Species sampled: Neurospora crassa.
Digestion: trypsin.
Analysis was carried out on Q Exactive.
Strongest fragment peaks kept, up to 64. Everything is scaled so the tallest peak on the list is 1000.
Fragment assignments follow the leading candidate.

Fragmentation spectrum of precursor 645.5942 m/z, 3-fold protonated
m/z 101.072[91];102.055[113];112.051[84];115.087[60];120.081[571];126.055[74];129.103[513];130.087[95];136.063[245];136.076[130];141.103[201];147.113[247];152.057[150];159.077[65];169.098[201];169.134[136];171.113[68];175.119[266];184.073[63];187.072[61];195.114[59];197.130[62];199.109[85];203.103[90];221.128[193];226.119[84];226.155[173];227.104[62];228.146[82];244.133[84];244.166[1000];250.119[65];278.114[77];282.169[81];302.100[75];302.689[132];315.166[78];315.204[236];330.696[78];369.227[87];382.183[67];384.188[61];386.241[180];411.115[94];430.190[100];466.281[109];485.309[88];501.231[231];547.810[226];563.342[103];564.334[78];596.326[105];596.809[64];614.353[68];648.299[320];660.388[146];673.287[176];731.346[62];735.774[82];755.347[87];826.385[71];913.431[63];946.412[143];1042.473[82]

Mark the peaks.
147.113 (y1), 244.166 (y2), 315.204 (y3), 386.241 (y4), 485.309 (y5), 614.353 (y6), 244.133 (b2), 315.166 (b3), 430.190 (b4), 501.231 (b5), 648.299 (b6), 129.103 (y1-H2O), 130.087 (y1-NH3), 226.155 (y2-H2O), 913.431 (y9-H3PO4), 1042.473 (y10-H3PO4), 226.119 (b2-H2O), 227.104 (b2-NH3), 141.103 (int. AP-CO), 159.077 (int. DA-CO), 169.098 (int. AP), 171.113 (int. VA), 187.072 (int. DA), 302.100 (int. DAD), 102.055 (immonium E), 120.081 (immonium F)

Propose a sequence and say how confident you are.
KDADAFM(+15.99)ES(+79.97)DDEVAAPK
Probability correct: 99%
Alternatives: none